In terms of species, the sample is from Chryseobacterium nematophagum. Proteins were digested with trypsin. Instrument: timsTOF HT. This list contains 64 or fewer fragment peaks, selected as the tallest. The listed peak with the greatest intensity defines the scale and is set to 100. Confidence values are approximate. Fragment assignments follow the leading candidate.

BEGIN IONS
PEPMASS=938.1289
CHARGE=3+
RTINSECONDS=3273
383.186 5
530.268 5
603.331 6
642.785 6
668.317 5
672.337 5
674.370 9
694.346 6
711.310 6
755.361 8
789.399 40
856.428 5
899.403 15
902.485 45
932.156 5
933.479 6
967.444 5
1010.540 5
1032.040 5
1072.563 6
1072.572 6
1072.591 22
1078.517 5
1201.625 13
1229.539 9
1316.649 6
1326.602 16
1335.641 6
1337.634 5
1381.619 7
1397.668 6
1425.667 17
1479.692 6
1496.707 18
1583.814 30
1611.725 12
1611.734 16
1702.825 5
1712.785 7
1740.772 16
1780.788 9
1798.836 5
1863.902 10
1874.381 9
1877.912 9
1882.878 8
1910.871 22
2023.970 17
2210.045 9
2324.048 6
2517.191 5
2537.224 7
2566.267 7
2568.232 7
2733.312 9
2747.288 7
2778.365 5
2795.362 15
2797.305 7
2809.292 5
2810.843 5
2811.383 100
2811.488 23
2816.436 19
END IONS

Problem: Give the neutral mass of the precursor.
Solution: The neutral mass is 2811.365 Da, from (m/z − 1.00728) × 3.

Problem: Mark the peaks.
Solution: 603.331 y5 | 674.370 y6 | 789.399 y7 | 902.485 y8 | 1072.591 y10 | 1201.625 y11 | 1316.649 y12 | 694.346 y13 2+ | 1583.814 y15 | 967.444 b9 | 1229.539 b11 | 1326.602 b12 | 1425.667 b13 | 1496.707 b14 | 1611.725 b15 | 1740.772 b16 | 899.403 b17 2+ | 1910.871 b18 | 2023.970 b19 | 2210.045 b21 | 2537.224 b24 | 1479.692 b14-NH3 | 1780.788 b17-NH3 | 1397.668 a13 | 1712.785 a16 | 1882.878 a18

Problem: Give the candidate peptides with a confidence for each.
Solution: ENGESVHLTDFPVADEGLIDADLVEK - 99%

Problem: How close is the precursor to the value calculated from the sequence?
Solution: Computed m/z 938.1223, giving +7.0 ppm error.

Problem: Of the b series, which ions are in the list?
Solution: b9, b11, b12, b13, b14, b15, b16, b17, b18, b19, b21 and b24.

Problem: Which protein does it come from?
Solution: Isoleucine--tRNA ligase (ileS, A0A3M7LEV7), residues 865 to 890.

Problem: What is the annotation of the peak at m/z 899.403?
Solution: The peak at m/z 899.403 comes from b17 2+, that is, the first 17 residues (ENGESVHLTDFPVADEG), charge 2+.